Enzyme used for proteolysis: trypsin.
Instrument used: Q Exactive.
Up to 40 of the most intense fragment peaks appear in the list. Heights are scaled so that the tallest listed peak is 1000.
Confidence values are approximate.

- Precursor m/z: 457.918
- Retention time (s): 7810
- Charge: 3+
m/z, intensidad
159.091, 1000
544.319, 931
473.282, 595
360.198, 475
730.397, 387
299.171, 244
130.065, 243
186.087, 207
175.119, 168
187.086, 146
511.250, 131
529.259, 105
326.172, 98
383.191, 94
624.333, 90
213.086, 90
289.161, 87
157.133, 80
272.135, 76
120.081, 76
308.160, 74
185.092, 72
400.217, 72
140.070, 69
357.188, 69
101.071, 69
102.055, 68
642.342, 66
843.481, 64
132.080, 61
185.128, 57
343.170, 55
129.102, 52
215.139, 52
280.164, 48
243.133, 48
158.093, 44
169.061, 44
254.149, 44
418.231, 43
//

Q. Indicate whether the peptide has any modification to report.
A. Negative.

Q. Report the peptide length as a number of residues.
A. 12 residues.

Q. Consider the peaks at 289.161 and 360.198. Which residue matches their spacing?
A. That is a gap of 71.037, so it matches alanine (A) (residue mass 71.037).

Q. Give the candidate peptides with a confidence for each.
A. {"ETLGQIWALANR": "99%"}

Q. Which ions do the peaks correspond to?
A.
175.119 → y1
289.161 → y2
360.198 → y3
473.282 → y4
544.319 → y5
730.397 → y6
843.481 → y7
529.259 → b5
642.342 → b6
158.093 → y1-NH3
272.135 → y2-NH3
343.170 → y3-NH3
357.188 → y6-NH3++
213.086 → b2-H2O
326.172 → b3-H2O
383.191 → b4-H2O
511.250 → b5-H2O
624.333 → b6-H2O
102.055 → a1
157.133 → int. AL-CO
185.128 → int. AL
186.087 → int. GQ
215.139 → int. TL
299.171 → int. LGQ
400.217 → int. TLGQ
101.071 → Imm-Q
159.091 → Imm-W

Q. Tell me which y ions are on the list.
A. y1, y2, y3, y4, y5, y6 and y7.

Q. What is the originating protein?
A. Synergin gamma (SYNRG, Q9UMZ2, Homo sapiens), residues 333 to 344 (other genes whose proteins hold it: 1).

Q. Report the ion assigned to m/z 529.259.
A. m/z 529.259 is labelled b5, which refers to the first 5 residues (ETLGQ), charge 1+.

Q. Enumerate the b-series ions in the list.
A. b5 and b6.